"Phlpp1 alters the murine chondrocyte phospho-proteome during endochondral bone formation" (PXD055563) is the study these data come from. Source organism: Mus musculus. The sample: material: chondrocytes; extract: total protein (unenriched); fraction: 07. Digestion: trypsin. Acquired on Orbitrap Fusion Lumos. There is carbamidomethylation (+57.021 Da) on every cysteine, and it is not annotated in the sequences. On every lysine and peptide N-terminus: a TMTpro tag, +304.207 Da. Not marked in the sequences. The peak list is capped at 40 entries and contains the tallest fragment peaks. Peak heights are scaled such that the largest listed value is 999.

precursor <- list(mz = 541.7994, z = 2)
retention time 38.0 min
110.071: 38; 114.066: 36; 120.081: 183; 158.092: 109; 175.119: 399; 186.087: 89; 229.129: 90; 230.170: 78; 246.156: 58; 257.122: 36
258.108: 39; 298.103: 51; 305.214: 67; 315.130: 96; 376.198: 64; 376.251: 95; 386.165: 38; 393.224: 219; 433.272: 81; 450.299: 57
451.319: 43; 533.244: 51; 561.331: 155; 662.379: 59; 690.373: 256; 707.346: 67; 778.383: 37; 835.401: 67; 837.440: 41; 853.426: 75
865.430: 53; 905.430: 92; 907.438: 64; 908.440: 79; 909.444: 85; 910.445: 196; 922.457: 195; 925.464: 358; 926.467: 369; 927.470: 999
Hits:
  AGQEFAR (0.99)
Molecular formula: C41[13C]7H76N12[15N]2O14
Theoretical neutral mass: 1081.5841 Da
Intensity explained: 39%
Backbone bonds with an ion: 6 of 6
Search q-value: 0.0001
Protein match: Protein O-glucosyltransferase 2 (Poglut2, Q9JHP7)
Residues: 438-444
Peak labels:
110.071: 38 "unknown"; 114.066: 36 "unknown"; 120.081: 183 "immonium F"; 158.092: 109 "y1-NH3"; 175.119: 399 "y1"; 186.087: 89 "unknown"; 229.129: 90 "y2-NH3"; 230.170: 78 "unknown"; 246.156: 58 "y2"; 257.122: 36 "unknown"
258.108: 39 "unknown"; 298.103: 51 "unknown"; 305.214: 67 "cleaved tag"; 315.130: 96 "int. GQE"; 376.198: 64 "y3-NH3"; 376.251: 95 "b1"; 386.165: 38 "unknown"; 393.224: 219 "y3"; 433.272: 81 "b2"; 450.299: 57 "unknown"
451.319: 43 "unknown"; 533.244: 51 "unknown"; 561.331: 155 "b3"; 662.379: 59 "a4"; 690.373: 256 "b4"; 707.346: 67 "y6"; 778.383: 37 "unknown"; 835.401: 67 "unknown"; 837.440: 41 "b5"; 853.426: 75 "unknown"
865.430: 53 "unknown"; 905.430: 92 "unknown"; 907.438: 64 "unknown"; 908.440: 79 "unknown"; 909.444: 85 "unknown"; 910.445: 196 "unknown"; 922.457: 195 "unknown"; 925.464: 358 "unknown"; 926.467: 369 "unknown"; 927.470: 999 "unknown"